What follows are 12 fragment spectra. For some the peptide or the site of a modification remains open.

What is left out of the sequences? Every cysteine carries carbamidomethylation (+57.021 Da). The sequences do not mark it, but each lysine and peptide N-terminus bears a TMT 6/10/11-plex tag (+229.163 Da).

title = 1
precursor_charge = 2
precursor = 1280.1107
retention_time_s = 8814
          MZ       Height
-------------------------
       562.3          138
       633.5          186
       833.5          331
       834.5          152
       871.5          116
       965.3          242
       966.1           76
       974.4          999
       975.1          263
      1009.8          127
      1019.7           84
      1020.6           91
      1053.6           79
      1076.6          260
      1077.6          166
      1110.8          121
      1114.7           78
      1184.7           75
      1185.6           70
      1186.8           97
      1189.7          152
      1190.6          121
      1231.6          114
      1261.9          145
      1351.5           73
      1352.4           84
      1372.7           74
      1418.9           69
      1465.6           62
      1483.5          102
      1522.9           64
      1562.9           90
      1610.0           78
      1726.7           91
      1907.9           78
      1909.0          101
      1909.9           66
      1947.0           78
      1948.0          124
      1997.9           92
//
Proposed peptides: none found

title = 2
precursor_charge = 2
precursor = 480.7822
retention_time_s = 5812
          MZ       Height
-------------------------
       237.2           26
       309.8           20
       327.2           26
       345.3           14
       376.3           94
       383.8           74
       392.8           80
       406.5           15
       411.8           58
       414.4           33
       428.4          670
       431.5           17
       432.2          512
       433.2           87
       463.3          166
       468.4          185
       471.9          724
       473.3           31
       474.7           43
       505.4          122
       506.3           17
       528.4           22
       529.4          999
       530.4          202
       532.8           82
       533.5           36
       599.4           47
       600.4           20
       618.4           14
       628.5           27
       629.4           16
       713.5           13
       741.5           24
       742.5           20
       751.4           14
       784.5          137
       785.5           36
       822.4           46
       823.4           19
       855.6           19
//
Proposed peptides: unassigned

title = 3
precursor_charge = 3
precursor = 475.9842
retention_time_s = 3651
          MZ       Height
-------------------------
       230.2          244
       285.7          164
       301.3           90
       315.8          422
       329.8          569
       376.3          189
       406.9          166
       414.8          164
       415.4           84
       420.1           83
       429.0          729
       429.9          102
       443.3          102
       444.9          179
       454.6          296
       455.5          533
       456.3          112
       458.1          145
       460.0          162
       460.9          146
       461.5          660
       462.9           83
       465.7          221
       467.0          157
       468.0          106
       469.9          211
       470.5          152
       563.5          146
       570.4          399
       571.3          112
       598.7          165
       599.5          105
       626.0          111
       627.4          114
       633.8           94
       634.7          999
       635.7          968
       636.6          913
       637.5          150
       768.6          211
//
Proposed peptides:
1) AKPTPPK, 50%
2) something unlisted, 50%
Fragment matches:
  429.0 b4++
  329.8 b2++
  455.5 y2-H2O
  570.4 y3
  768.6 y5
  376.3 y1
  563.5 y6++
  456.3 y2-H2O isotope
  571.3 y3 isotope
  301.3 b1

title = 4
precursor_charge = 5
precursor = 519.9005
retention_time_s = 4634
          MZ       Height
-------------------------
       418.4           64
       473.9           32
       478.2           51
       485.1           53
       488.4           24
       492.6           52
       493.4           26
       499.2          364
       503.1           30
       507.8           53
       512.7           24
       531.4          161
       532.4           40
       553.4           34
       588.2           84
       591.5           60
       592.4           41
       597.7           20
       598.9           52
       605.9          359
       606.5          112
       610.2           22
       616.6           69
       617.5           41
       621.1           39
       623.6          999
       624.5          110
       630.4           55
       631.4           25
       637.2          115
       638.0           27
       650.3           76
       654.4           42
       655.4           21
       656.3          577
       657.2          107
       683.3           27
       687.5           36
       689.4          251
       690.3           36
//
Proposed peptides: unassigned

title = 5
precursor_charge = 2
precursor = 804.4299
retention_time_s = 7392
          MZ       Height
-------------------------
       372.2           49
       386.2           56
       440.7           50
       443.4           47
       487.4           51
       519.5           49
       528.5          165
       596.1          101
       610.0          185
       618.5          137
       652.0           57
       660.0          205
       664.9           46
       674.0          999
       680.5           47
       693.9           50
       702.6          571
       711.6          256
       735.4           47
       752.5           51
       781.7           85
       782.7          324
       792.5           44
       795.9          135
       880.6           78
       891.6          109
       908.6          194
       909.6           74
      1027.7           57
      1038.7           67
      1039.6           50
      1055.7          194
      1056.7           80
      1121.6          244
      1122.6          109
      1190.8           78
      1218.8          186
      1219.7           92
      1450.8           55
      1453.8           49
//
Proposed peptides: unknown

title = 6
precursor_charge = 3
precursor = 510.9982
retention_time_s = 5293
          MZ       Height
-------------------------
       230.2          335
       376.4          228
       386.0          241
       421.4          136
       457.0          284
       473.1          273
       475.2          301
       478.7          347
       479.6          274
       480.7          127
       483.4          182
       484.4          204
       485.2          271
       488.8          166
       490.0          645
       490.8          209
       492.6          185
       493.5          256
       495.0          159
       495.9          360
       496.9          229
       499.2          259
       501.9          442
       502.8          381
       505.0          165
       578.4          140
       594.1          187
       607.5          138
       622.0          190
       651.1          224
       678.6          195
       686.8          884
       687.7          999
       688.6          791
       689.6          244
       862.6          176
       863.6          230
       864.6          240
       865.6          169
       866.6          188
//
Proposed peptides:
1) KPSAALEK, 60%
2) TAPGKIEK, 5%
3) something unlisted, 35%
The fragments do not clearly separate these candidates.
Fragment matches for the leading candidate:
  473.1 y7++
  376.4 y1
  578.4 b7++

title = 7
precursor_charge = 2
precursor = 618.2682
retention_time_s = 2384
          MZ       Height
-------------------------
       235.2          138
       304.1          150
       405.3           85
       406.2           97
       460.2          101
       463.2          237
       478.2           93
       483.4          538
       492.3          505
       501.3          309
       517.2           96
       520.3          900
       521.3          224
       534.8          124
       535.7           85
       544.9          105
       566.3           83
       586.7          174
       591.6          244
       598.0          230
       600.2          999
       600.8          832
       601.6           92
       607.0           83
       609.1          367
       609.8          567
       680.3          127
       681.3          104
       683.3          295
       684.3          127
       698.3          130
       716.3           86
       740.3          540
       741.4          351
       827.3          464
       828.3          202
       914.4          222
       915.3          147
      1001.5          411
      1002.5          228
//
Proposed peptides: none found

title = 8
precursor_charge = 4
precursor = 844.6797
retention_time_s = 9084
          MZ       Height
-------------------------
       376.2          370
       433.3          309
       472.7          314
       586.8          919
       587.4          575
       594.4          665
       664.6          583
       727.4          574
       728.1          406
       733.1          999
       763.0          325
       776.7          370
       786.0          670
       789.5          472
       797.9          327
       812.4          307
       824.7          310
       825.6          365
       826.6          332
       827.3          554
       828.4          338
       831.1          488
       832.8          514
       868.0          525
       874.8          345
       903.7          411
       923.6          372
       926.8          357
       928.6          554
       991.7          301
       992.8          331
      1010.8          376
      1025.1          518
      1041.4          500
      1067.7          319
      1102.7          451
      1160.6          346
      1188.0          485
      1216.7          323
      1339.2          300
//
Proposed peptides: no reliable match

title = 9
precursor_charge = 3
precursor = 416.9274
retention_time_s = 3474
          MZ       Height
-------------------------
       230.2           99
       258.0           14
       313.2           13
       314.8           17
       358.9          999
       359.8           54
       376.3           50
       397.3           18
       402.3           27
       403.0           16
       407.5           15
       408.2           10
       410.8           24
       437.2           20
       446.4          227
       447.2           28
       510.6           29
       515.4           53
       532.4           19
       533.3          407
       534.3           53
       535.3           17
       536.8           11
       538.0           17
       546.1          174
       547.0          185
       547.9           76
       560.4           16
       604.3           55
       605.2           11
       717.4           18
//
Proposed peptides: no peptide assigned

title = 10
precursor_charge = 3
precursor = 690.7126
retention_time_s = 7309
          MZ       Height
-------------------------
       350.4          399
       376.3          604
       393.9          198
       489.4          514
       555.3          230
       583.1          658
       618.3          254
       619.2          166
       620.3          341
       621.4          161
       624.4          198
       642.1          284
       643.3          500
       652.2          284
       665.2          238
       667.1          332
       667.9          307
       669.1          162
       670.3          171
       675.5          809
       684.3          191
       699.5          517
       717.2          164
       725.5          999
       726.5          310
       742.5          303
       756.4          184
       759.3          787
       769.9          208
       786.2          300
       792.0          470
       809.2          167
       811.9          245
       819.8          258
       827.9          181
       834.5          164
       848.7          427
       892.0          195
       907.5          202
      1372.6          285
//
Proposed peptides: no peptide assigned

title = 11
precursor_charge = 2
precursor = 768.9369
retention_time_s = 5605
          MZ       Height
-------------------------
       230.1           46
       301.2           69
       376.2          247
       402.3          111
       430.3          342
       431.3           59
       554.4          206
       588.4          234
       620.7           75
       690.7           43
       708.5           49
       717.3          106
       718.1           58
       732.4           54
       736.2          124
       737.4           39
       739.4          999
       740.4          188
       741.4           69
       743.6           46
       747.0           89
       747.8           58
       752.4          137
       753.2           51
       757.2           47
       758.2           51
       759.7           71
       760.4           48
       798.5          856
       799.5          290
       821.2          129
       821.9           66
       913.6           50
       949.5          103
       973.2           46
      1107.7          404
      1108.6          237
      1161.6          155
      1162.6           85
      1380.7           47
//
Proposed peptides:
1) AEPPDPLPDK, 95%
PTMs: only the fixed ones; Precursor mass error: -0.6 ppm; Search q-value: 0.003; Source protein: Pecanex-like protein 3 (PCNX3, Q9H6A9)
Fragment matches:
  739.4 b5
  798.5 y5
  1107.7 y8
  430.3 b2
  799.5 y5 isotope
  376.2 y1
  1108.6 y8 isotope
  588.4 y3
  554.4 y8++
  740.4 b5 isotope
  1161.6 b9
  402.3 a2
  949.5 b7
  1162.6 b9 isotope
  301.2 b1
  431.3 b2 isotope
  913.6 y6

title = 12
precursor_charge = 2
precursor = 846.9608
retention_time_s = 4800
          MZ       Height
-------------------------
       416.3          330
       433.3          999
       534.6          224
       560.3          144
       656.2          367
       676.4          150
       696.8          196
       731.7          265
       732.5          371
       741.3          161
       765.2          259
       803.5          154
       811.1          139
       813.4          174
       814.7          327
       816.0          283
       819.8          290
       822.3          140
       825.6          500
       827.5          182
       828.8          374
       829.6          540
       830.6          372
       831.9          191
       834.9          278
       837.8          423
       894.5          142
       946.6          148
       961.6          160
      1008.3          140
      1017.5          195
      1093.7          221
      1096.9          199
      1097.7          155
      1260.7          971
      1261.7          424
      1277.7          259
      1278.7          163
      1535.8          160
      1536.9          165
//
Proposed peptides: unknown

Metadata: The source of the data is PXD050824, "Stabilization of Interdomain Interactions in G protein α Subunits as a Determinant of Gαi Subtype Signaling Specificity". Species sampled: Homo sapiens. Proximity-labeling proteomics compared the interaction partners of the closely related G protein subunits Gαi1 and Gαi2 to explain why Gαi1 engages targets such as PDZ-RhoGEF more strongly. Labeled proteins were digested on bead, multiplexed with TMT 11-plex and fractionated, so each run mixes all conditions. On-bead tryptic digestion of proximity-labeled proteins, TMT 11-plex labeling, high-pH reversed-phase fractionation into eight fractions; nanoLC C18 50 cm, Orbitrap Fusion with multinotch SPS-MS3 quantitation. Digest: trypsin. Acquisition details: instrument Orbitrap Fusion, fragmentation CID. Fragment tolerance: 0.5 m/z.